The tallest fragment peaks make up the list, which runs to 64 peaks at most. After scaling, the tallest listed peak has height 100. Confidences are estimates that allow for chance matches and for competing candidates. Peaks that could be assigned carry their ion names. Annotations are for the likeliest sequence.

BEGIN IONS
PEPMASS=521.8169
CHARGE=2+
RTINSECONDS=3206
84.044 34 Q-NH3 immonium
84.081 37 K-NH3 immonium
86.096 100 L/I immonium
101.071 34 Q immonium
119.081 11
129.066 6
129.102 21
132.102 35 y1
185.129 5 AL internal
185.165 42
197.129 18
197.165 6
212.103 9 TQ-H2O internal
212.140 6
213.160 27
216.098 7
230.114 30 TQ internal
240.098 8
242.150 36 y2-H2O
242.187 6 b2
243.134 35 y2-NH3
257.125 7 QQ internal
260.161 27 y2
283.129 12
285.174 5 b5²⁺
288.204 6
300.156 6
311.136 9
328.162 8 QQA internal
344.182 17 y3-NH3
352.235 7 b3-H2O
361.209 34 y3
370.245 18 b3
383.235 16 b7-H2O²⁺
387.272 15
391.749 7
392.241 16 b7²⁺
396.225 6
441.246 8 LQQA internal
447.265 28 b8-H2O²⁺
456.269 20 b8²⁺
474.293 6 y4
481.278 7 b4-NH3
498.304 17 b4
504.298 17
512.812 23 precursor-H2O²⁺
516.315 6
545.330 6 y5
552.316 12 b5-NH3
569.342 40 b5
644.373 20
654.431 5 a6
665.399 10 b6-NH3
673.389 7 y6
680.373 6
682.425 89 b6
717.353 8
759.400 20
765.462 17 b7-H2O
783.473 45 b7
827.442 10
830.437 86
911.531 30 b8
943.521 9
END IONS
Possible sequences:
#1 KLQQALTQL, near certain, 99%
Mods: none | Elemental formula: C46H83N13O14 | Share of listed intensity explained: 69% | Species: Homo sapiens

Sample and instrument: The sample originates from Homo sapiens. Sample conditions: run type: fraction series; strain: SK-N-MC expressing HLA-A*02:01; material: cells; health: Ewing sarcoma; treatment: interferon gamma; dose: 100 IU/mL; time: 24 h; extract: HLA class I peptides (bb7.2 immunoprecipitation); fraction: 9. The workflow contained no protease digestion step. Instrument = Orbitrap Fusion; fragmentation = HCD.